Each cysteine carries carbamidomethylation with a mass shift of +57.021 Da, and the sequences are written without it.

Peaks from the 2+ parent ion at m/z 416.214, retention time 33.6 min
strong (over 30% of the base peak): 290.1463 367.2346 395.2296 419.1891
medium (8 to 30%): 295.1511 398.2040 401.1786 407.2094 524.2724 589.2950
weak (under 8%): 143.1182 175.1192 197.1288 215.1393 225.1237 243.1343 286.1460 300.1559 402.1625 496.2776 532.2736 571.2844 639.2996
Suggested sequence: ELGLEDR
Posterior probability: 99%
Modified residues: none
Elemental formula: C34H58N10O14
Stretches of unproven order: E1-L2
Fragment annotation:
m/z 175.1192: y1
m/z 290.1463: y2
m/z 419.1891: y3
m/z 532.2736: y4
m/z 589.2950: y5
m/z 295.1511: y5++
m/z 243.1343: b2
m/z 300.1559: b3
m/z 401.1786: y3-H2O
m/z 402.1625: y3-NH3
m/z 571.2844: y5-H2O
m/z 286.1460: y5-H2O++
m/z 225.1237: b2-H2O
m/z 395.2296: b4-H2O
m/z 524.2724: b5-H2O
m/z 639.2996: b6-H2O
m/z 215.1393: a2
m/z 407.2094: precursor-H2O++

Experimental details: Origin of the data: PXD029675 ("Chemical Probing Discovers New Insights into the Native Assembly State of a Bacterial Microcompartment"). Material from Salmonella enterica subsp. enterica serovar Typhimurium str. LT2 was analysed. Recorded for this sample: strain: LT2; treatment: DSSO cross-linker. Proteins were subjected to digestion with trypsin. For these measurements the instrument was Orbitrap Fusion Lumos and fragmentation was done by CID.